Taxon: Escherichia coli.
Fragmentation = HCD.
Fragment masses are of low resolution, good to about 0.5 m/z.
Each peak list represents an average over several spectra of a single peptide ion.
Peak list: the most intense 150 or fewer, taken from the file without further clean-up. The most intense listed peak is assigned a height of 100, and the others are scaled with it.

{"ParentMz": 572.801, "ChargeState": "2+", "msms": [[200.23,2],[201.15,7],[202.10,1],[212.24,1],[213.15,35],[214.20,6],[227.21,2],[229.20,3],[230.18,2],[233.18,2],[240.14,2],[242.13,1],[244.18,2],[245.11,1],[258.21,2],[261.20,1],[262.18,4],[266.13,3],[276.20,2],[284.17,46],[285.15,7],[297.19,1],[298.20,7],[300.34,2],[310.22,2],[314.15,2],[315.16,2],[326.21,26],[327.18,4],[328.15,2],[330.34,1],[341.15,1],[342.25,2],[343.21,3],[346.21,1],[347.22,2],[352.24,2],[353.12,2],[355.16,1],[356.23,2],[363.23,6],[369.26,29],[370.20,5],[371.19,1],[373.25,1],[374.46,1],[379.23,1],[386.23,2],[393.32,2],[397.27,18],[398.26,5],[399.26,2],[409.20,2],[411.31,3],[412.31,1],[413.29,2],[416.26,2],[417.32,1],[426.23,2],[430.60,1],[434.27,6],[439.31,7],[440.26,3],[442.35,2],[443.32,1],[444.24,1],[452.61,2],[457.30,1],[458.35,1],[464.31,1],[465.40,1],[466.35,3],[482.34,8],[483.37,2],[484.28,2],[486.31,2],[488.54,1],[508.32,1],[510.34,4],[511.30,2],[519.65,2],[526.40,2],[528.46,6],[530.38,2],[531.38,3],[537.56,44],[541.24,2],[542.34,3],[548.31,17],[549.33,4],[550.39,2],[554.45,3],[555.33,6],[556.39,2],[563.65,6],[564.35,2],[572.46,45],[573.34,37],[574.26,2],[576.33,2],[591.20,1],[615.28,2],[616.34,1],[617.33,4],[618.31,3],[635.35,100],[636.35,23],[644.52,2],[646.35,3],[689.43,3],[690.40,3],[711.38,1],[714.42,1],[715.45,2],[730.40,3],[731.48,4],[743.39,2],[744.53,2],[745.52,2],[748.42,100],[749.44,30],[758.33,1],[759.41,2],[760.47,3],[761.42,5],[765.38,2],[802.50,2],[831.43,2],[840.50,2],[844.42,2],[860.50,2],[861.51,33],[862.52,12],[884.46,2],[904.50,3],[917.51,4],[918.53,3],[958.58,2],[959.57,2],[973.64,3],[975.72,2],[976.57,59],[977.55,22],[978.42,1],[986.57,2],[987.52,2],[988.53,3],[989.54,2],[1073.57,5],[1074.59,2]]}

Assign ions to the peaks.
y2 (262.18), y3 (363.23), y4 (434.27), y5 (548.31), y6 (635.35), y7 (748.42), y8 (861.51), y9 (976.57), y10 (1073.57), y10^2+ (537.56), b3 (284.17), b4 (397.27), b5 (510.34), y5-18 (530.38), y6-18 (617.33), y7-18 (730.40), y9-18 (958.58), b3-18 (266.13), a4 (369.26), a5 (482.34), b4 iso1 (398.26), b5 iso1 (511.30), y5 iso1 (549.33), y6 iso1 (636.35), y7 iso1 (749.44), y8 iso1 (862.52), y9 iso1 (977.55), y10 iso1 (1074.59)

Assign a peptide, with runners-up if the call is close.
APDILSNATSR (very strong, 99%)